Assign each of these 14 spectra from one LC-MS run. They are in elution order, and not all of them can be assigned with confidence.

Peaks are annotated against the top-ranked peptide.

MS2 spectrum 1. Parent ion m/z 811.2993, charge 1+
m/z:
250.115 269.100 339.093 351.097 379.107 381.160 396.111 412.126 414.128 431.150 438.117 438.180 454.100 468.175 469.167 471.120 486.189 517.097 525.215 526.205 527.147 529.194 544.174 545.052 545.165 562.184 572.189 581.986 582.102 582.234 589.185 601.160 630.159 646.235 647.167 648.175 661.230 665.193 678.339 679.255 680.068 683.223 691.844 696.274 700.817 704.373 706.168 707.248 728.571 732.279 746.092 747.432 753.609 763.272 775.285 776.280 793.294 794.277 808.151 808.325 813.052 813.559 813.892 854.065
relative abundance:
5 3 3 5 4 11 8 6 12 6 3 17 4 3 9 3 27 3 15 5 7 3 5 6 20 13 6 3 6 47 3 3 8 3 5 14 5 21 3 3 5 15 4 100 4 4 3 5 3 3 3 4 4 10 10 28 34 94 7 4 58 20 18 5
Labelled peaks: 696.274: y7, 794.277: p-NH3, 582.234: y6, 793.294: p-H2O, 665.193: b7, 545.165: b6-NH3, 438.180: y4, 525.215: y5, 648.175: b7-NH3, 562.184: b6, 414.128: b5-NH3, 381.160: y3, 431.150: b5, 544.174: b6-H2O, 379.107: SGMC internal, 679.255: y7-NH3
Interpretation: DNGSGMCK (probable, 95%)

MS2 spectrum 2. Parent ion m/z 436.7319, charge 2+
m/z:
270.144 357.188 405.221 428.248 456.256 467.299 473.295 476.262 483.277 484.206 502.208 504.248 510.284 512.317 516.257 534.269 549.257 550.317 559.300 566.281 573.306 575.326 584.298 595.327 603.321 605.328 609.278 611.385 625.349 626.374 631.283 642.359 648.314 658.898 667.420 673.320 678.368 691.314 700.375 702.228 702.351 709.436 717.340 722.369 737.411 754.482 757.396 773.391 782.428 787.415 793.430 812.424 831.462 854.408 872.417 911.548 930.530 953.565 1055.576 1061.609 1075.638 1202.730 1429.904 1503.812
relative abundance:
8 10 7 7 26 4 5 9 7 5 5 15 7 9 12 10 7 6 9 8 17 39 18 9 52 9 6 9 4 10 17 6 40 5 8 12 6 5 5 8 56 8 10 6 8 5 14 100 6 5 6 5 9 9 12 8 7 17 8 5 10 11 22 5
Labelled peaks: 773.391: y7, 702.351: y6, 603.321: b5, 575.326: a5, 456.256: b4, 573.306: y5, 357.188: AER internal, 270.144: y3, 700.375: b6
Interpretation: VAERFPPG (secure, 99%)

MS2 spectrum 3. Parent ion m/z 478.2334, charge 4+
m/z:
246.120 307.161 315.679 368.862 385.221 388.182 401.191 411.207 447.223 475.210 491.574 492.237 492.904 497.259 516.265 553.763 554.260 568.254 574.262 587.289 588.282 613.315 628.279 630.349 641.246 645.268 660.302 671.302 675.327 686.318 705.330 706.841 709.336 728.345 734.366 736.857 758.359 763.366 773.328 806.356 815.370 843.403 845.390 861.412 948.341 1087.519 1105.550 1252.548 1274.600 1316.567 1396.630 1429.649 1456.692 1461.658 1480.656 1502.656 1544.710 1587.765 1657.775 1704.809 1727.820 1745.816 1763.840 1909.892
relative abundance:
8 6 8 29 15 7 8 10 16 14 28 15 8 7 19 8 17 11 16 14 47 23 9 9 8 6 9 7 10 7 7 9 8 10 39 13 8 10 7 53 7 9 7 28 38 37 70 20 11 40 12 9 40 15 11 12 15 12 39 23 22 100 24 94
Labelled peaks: none
Interpretation: unknown

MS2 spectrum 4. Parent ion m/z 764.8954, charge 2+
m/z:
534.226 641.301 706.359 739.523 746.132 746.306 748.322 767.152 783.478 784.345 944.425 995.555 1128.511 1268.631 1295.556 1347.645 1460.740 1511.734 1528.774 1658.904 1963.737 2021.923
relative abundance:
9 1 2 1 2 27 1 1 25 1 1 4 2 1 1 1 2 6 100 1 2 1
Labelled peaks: 746.306: b6, 783.478: y7, 534.226: b4, 995.555: y9
Interpretation: FRDDPDPRKVNLG (uncertain, 60%); or other (uncertain, 40%)

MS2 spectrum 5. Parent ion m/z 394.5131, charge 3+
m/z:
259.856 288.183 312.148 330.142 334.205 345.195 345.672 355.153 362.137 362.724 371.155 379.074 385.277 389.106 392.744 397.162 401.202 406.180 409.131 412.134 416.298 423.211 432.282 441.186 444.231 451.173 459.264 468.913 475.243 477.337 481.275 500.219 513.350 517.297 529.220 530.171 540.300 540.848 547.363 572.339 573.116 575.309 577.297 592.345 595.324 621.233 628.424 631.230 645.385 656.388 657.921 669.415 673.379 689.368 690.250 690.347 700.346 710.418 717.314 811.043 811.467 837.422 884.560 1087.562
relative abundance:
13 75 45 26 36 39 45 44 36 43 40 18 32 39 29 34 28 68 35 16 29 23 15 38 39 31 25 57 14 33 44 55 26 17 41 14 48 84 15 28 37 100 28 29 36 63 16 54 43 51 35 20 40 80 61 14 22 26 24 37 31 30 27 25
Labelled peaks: none
Interpretation: unknown

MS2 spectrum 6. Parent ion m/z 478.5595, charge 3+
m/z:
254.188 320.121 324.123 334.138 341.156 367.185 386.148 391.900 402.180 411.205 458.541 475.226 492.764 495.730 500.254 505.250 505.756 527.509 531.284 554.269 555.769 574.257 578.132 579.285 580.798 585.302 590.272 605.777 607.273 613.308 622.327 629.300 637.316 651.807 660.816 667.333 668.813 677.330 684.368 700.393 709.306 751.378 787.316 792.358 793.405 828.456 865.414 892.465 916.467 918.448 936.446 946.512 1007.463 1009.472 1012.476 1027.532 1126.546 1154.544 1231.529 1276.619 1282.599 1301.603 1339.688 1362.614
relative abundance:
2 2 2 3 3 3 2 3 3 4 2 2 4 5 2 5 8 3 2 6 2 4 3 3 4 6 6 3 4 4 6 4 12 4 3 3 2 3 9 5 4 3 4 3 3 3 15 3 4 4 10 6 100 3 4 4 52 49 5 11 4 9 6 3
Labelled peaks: none
Interpretation: no confident match

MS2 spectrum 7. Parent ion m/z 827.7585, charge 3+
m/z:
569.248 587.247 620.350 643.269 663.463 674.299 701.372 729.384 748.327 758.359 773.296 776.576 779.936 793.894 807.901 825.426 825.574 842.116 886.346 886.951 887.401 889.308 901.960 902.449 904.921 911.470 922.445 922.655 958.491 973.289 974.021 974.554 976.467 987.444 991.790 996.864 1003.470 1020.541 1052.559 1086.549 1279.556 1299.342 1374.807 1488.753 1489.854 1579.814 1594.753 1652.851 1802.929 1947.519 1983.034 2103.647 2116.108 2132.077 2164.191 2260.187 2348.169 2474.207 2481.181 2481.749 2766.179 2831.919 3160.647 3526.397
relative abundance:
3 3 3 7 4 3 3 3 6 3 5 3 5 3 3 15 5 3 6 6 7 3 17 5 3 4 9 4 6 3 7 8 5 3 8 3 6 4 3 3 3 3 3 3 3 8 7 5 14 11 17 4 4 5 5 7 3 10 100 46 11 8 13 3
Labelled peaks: none
Interpretation: not identified

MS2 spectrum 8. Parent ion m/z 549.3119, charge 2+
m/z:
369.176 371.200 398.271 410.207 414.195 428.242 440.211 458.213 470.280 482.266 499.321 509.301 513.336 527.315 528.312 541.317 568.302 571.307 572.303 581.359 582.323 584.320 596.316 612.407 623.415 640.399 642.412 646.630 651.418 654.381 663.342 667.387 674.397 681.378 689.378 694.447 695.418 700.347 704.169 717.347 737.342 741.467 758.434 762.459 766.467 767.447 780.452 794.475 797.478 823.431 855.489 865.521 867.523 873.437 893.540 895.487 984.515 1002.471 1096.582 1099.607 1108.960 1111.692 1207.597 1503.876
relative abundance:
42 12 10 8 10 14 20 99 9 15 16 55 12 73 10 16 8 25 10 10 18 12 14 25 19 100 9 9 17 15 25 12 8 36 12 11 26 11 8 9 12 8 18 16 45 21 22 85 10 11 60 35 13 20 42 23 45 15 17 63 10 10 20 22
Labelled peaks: 640.399: b6, 794.475: b8, 527.315: b5, 855.489: y9, 509.301: b5-H2O, 893.540: b9, 369.176: PGVD internal, 571.307: y6, 612.407: a6, 780.452: y8-H2O, 440.211: y5-H2O, 499.321: a5, 398.271: GKVL internal
Interpretation: LEGKVLPGVDA (secure, 99%)

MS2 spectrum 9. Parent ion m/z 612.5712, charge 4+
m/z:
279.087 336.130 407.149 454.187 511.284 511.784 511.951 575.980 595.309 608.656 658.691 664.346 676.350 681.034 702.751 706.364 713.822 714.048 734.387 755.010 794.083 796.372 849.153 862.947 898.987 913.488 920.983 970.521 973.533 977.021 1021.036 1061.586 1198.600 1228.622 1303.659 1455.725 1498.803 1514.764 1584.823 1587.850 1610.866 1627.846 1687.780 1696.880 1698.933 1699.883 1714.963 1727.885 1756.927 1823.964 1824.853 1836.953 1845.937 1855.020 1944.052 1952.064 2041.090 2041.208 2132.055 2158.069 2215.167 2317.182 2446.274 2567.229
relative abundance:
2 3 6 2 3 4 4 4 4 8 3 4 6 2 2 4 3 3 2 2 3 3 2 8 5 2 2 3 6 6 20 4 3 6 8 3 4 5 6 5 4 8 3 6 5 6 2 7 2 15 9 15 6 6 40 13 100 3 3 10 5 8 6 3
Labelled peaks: none
Interpretation: unassigned

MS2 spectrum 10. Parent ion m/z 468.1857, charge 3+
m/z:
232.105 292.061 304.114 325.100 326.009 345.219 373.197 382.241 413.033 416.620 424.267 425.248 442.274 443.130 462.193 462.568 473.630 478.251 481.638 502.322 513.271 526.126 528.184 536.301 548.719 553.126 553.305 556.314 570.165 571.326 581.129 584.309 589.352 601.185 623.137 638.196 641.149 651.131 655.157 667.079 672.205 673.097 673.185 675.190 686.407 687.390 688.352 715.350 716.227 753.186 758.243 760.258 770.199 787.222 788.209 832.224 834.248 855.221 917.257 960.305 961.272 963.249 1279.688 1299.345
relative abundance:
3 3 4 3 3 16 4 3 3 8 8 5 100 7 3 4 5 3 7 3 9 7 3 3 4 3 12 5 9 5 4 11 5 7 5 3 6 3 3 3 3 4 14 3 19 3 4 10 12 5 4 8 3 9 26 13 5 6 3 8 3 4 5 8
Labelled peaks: none
Interpretation: no confident match

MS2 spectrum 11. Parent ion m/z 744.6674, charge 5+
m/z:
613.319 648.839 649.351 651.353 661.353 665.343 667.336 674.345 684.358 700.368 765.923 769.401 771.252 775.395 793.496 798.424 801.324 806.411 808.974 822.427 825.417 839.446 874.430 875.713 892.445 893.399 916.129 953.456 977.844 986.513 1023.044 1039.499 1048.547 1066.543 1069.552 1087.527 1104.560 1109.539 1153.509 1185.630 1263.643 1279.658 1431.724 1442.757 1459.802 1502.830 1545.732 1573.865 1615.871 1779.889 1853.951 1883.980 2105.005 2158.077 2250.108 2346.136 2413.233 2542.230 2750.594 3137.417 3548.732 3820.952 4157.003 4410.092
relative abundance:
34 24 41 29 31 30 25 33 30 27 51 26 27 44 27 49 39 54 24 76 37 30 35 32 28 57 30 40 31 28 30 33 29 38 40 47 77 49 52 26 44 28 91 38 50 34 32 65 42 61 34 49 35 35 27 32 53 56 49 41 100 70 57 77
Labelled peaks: none
Interpretation: not identified

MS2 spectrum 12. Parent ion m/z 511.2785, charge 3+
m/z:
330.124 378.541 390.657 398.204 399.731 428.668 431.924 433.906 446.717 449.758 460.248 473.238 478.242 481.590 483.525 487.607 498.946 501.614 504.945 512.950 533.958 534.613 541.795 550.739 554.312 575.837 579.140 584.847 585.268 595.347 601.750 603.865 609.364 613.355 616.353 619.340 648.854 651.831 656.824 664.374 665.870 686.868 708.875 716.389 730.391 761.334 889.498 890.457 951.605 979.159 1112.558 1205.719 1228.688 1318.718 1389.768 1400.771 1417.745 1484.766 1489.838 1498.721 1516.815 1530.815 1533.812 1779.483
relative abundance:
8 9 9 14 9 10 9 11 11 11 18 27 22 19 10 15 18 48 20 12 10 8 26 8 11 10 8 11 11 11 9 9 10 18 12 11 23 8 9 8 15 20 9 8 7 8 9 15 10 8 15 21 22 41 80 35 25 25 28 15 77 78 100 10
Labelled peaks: none
Interpretation: no peptide assigned

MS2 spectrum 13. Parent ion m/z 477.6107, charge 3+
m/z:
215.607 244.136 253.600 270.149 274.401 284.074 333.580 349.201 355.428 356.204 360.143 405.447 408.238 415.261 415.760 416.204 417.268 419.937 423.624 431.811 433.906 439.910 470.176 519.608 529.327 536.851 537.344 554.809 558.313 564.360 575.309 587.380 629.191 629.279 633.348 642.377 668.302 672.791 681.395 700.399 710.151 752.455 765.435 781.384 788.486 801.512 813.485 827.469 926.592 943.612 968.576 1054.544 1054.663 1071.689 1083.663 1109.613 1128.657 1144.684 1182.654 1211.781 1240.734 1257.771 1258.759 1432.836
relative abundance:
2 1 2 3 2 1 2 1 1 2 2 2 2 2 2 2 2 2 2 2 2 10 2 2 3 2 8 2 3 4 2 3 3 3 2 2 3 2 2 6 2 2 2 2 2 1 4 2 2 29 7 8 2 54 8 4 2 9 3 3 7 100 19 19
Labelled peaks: 1257.771: y10, 1071.689: y9, 943.612: y8, 1240.734: y10-NH3, 813.485: y7-NH3, 587.380: y5, 415.760: y7^2+, 1054.663: y9-NH3, 360.143: b2
Interpretation: (ac)-MWKLSRSRVLL (probable, 90%)

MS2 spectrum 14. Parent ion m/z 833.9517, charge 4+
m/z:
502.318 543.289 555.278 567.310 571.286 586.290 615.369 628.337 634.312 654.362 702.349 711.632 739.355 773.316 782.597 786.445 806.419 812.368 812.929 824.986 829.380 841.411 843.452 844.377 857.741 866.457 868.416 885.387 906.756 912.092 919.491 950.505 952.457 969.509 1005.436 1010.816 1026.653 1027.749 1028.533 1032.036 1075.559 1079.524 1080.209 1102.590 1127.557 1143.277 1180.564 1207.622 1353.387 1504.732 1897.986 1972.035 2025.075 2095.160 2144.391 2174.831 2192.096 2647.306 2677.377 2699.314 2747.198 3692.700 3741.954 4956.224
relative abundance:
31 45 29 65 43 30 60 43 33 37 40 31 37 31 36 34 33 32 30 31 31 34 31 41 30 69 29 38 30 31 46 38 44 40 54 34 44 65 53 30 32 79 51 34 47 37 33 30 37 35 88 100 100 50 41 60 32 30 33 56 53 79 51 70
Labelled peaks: none
Interpretation: unassigned

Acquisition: Taxonomy: Mus musculus. Measurement was carried out with no protease digestion. Instrument | timsTOF Pro.